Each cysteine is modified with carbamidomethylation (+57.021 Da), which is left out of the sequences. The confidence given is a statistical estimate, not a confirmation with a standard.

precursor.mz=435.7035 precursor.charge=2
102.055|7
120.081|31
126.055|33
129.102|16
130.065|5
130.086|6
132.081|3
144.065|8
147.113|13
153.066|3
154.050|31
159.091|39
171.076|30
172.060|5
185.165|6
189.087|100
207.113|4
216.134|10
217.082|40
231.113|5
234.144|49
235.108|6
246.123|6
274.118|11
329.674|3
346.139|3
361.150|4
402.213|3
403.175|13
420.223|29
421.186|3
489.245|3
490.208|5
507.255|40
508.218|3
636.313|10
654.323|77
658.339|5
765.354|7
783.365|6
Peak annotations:
m/z 102.055: Imm-E
m/z 120.081: Imm-F
m/z 129.102: y1-H2O
m/z 130.086: y1-NH3
m/z 147.113: y1
m/z 159.091: Imm-W
m/z 189.087: a2
m/z 207.113: int(FS-CO)
m/z 216.134: y2-H2O
m/z 217.082: b2
m/z 234.144: y2
m/z 235.108: int(FS)
m/z 246.123: int(SW-CO)
m/z 274.118: int(SW)
m/z 346.139: b3-H2O
m/z 361.150: int(SWS)
m/z 402.213: y3-H2O
m/z 403.175: int(FSW-H2O)
m/z 420.223: y3
m/z 421.186: int(FSW)
m/z 489.245: y4-H2O
m/z 507.255: y4
m/z 508.218: int(FSWS)
m/z 636.313: y5-H2O
m/z 654.323: y5
m/z 765.354: y6-H2O
m/z 783.365: y6
Best candidate: SEFSWSK
Assignment confidence: 0.99
PTMs: none
Molecular formula: C40H55N9O13
Theoretical neutral mass: 869.3919 Da
Error: +0.6 ppm
Backbone bonds with an ion: 6 of 6
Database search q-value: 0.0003
Protein: Myomesin-1 (MYOM1, P52179)
Location: 1167-1173
Taxon: Homo sapiens
Order not fixed by the main ion series: none

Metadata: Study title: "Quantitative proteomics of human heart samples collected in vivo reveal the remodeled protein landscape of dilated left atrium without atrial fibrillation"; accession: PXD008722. Sample species: Homo sapiens. Recorded for this sample: material: right atrium biopsy; clinical group: mitral valve regurgitation; fraction: 3. The peptides result from digestion with trypsin. Mass spectrometer: Q Exactive. Fragmentation method: HCD.